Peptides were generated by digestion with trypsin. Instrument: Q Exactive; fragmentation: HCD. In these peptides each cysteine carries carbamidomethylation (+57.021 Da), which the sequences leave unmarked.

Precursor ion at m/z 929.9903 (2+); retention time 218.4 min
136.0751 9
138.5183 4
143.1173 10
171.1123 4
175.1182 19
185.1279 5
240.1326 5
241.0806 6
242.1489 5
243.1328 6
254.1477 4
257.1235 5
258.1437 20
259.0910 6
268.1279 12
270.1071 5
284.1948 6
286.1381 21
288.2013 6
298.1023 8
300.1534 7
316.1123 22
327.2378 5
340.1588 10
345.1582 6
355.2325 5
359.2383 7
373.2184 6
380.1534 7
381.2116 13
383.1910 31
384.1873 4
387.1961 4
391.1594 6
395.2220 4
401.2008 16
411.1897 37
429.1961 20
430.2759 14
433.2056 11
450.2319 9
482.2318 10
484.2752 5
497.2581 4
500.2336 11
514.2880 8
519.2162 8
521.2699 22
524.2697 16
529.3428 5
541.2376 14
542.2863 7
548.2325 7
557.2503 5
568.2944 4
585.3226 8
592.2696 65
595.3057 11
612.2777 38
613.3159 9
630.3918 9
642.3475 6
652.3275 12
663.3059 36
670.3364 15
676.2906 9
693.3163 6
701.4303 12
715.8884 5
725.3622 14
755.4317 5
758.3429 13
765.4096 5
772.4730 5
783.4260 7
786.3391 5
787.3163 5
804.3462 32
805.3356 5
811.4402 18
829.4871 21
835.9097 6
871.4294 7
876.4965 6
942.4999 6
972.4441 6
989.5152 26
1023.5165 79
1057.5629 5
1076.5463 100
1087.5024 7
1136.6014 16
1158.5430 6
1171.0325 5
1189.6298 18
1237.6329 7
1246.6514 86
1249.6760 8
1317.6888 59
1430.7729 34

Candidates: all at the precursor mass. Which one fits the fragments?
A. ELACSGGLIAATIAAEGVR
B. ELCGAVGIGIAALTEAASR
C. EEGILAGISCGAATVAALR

Answer C: EEGILAGISCGAATVAALR.

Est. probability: 90%
Peaks accounted for: y(11) = 1076.5463, y(13) = 1246.6514, y(14) = 1317.6888, b(4)-H2O = 411.1897, y(15) = 1430.7729, y(10) = 989.5152, b(3) = 316.1123, y(9) = 829.4871, b(4) = 429.1961, internal-GIS = 258.1437, y(1) = 175.1182, y(12) = 1189.6298, a(4) = 401.2008, b(5)-H2O = 524.2697, b(7) = 670.3364, y(4) = 430.2759, b(7)-H2O = 652.3275, y(7) = 701.4303, b(6)-H2O = 595.3057, internal-GI-CO = 143.1173, b(6) = 613.3159, y(6) = 630.3918, a(6) = 585.3226, b(3)-H2O = 298.1023, b(8) = 783.4260, y(3) = 359.2383, internal-EGI = 300.1534, b(11) = 1087.5024, b(2)-H2O = 241.0806, y(2) = 288.2013, b(2) = 259.0910, a(7) = 642.3475, b(12) = 1158.5430, internal-GIL = 284.1948, internal-LAG = 242.1489, y(15)(2+) = 715.8884, y(8)-NH3 = 755.4317, internal-GILA = 355.2325, internal-GIS-H2O = 240.1326, y(5) = 529.3428, internal-LA = 185.1279, b(8)-H2O = 765.4096, internal-GI = 171.1123